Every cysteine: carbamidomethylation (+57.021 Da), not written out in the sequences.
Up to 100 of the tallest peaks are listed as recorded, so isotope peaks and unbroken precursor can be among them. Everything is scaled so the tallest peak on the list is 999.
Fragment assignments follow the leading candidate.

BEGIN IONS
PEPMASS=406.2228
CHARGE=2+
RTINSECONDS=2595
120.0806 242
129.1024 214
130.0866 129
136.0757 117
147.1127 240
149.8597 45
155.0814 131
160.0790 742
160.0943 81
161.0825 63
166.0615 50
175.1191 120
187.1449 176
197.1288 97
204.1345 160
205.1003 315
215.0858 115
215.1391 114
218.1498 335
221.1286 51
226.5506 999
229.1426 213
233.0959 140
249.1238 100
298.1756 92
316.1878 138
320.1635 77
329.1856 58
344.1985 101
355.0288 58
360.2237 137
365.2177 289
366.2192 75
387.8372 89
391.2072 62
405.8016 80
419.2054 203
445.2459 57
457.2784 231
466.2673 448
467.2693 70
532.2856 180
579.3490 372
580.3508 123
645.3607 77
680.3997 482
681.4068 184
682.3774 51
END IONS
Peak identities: immonium F at 120.0806, y1-H2O at 129.1024, y1-NH3 at 130.0866, y1 at 147.1127, a2 at 205.1003, b2-H2O at 215.0858, y2 at 218.1498, b2 at 233.0959, int(TLT-H2O) at 298.1756, int(TLT) at 316.1878, y3 at 365.2177, y3+i at 366.2192, y4 at 466.2673, y4+i at 467.2693, y5 at 579.3490, y5+i at 580.3508, y6 at 680.3997, y6+i at 681.4068
Likeliest peptide: MTLTFAK [0.99]
Theoretical neutral mass: 810.4310 Da
Neutral mass: 810.431 Da
Order not shown by the fragments: none

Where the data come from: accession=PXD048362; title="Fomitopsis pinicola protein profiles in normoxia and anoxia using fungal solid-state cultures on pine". The sample was obtained from Fomitopsis pinicola. Digestion of the proteins employed trypsin. The peptides were measured on Orbitrap Exploris 480.